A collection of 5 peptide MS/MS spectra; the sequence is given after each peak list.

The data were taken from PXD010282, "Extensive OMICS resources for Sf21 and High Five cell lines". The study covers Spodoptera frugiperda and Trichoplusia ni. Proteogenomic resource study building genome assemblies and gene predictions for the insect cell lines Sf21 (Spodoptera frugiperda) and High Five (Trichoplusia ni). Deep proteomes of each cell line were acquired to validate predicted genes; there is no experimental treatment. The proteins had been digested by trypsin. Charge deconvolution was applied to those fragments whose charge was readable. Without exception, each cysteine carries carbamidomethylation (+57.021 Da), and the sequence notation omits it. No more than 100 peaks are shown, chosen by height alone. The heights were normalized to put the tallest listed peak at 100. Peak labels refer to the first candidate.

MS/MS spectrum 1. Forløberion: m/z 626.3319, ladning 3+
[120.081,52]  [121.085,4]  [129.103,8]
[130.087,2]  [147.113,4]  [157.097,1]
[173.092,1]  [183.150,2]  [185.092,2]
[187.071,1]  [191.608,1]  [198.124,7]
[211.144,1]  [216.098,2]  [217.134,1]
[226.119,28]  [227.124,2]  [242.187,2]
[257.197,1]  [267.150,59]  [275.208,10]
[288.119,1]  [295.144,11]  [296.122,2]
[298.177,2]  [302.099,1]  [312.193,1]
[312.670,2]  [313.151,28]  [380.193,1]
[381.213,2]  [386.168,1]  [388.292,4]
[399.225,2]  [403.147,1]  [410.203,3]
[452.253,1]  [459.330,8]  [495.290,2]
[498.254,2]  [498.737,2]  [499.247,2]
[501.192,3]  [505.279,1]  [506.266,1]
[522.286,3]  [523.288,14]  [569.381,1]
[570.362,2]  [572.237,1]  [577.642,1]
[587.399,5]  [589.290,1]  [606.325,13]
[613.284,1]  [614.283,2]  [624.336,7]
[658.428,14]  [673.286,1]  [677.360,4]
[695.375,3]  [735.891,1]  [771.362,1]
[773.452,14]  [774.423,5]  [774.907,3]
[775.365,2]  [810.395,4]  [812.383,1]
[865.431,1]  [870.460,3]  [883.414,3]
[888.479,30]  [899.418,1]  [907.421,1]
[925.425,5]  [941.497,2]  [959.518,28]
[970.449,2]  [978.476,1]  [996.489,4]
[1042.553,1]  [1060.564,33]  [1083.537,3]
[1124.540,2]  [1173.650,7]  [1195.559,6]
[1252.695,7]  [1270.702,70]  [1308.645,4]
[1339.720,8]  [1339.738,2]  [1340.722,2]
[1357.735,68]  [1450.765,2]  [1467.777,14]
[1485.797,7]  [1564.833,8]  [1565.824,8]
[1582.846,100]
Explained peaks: 147.113 y1 +K, 275.208 y2 +K, 388.292 y3 +I, 459.330 y4 +A, 658.428 y6 +AQ, 773.452 y7 +D, 888.479 y8 +D, 959.518 y9 +A, 1060.564 y10 +T, 1173.650 y11 +L, 1270.702 y12 +P, 1357.735 y13 +S, 1485.797 y14 +Q, 1582.846 y15 +P, 295.144 b2 +FF, 129.103 y1-H2O, 130.087 y1-NH3, 257.197 y2-H2O, 570.362 y5-NH3, 1042.553 y10-H2O, 1252.695 y12-H2O, 1339.720 y13-H2O, 1467.777 y14-H2O, 1564.833 y15-H2O, 267.150 a2, 157.097 internal SP-CO, 173.092 internal TA, 183.150 internal PL-CO, 185.092 internal SP, 187.071 internal AD, 198.124 internal PQ-CO, 211.144 internal PL, 216.098 internal QS, 226.119 internal PQ, 242.187 internal IK, 288.119 internal TAD, 298.177 internal SPL, 302.099 internal ADD, 312.193 internal PLT, 313.151 internal PQS, 386.168 internal DAQA, 399.225 internal SPLT, 403.147 internal TADD, 410.203 internal PQSP, 498.254 internal PLTAD, 523.288 internal PQSPL, 613.284 internal PLTADD, 624.336 internal PQSPLT, 120.081 imm. F, 121.085 imm. F+i, 227.124 internal PQ+i, 1340.722 y13-H2O+i, 1565.824 y15-H2O+i
Match: FFPQSPLTADDAQAIKK
Assignment confidence: 0.99
Other contenders: nothing close
Error: +0.4 ppm; Precursor neutral mass: 1875.974 Da

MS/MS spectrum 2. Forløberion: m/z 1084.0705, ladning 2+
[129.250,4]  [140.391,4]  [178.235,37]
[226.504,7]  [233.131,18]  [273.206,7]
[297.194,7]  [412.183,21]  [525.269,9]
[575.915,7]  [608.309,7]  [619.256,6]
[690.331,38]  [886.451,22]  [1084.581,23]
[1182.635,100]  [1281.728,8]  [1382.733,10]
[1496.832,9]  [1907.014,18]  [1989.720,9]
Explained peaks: 690.331 y6, 1182.635 y11, 1281.728 y12 +V, 1382.733 y13 +T, 1907.014 y18, 886.451 b8, 608.309 b6-CH4SO, 233.131 a2, 297.194 internal PAK, 412.183 internal PANE, 525.269 internal PANEL
Match: M(+15.99)LPANELTVPAKPVPEETSK
Assignment confidence: 0.90
Other contenders: nothing close
Error: +1.0 ppm; Precursor neutral mass: 2166.126 Da

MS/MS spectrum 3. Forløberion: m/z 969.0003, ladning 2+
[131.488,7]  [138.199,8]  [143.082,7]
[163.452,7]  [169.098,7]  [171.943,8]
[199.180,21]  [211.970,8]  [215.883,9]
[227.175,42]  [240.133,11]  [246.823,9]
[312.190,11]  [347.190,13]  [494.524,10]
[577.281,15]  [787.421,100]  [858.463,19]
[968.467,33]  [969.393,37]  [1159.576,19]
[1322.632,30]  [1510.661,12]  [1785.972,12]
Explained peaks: 347.190 y3 +AEK, 577.281 y5 +TE, 787.421 y7 +PL, 858.463 y8 +A, 1159.576 y11 +DSV, 1322.632 y12 +Y, 227.175 b2 +IL, 199.180 a2, 169.098 internal AP, 312.190 internal PLT
Match: ILVTGMYDSVAPLTEAEK
Assignment confidence: 0.90
Other contenders: nothing close
Error: -0.1 ppm; Precursor neutral mass: 1935.986 Da

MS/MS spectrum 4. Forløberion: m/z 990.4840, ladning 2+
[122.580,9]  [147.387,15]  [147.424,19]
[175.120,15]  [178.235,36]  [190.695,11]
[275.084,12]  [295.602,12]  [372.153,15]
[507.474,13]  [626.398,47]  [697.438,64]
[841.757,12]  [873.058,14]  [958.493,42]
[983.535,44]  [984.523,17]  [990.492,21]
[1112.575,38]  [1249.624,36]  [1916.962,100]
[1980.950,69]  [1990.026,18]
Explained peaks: 175.120 y1 +R, 626.398 y5, 697.438 y6 +A, 983.535 y9 +GND, 1112.575 y10 +E, 1249.624 y11 +H, 958.493 precursor-CH4SO^2, 990.492 precursor^2, 372.153 internal DQQ
Match: VLDQQM(+15.99)HEGNDAPLLQR
Assignment confidence: 0.90
Other contenders: nothing close
Error: +0.2 ppm; Precursor neutral mass: 1978.953 Da

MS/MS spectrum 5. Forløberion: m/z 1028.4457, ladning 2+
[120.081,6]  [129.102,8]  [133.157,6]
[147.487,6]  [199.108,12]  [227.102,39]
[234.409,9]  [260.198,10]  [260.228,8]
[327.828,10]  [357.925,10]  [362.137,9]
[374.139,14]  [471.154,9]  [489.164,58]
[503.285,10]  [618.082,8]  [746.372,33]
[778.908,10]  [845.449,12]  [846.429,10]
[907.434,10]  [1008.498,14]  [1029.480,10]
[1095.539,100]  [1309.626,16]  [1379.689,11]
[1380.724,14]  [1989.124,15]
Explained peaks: 260.198 y2 +IK, 503.285 y4 +NE, 746.372 y6 +NE, 845.449 y7 +V, 1008.498 y8 +Y, 1095.539 y9 +S, 1309.626 y11 +DV, 374.139 b3 +(-17.03)-QDF, 129.102 y1-H2O, 199.108 internal PE-CO, 227.102 internal PE, 362.137 internal M(+15.99)DV, 489.164 internal PEM(+15.99)D, 120.081 imm. F
Match: (-17.03)-QDFPEM(+15.99)DVSYVNENEIK
Assignment confidence: 0.99
Other contenders: nothing close
Error: -0.5 ppm; Precursor neutral mass: 2054.877 Da